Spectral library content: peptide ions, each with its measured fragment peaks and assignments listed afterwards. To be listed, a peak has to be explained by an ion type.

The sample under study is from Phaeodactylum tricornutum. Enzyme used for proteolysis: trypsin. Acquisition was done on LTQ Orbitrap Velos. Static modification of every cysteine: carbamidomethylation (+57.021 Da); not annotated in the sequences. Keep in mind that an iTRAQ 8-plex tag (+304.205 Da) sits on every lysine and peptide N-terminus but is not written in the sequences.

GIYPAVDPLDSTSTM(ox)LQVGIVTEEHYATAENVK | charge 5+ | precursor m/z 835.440
(101.070 71) (Q immonium)
(136.075 108) (Y immonium)
(362.226 60) (b1)
(383.193 419) (int. PAVD)
(451.314 843) (y1)
(475.315 289) (b2)
(550.381 89) (y2)
(610.376 67) (a3)
(638.377 898) (b3)
(664.435 122) (y3)
(806.465 437) (b5)
(848.417 182) (y12²⁺)
(888.959 64) (y13-H2O²⁺)
(897.962 253) (y13²⁺)
(905.539 438) (b6)
(954.497 158) (y14²⁺)
(974.505 127) (y15-NH3²⁺)
(983.011 982) (y15²⁺)
(1019.561 88) (y7-NH3)
(1020.564 999) (b7)
(1032.545 529) (y16²⁺)
(1036.583 76) (y7)
(1051.867 362) (y26³⁺)
(1096.570 254) (y17²⁺)
(1226.622 116) (y19²⁺)
Est. probability: 99%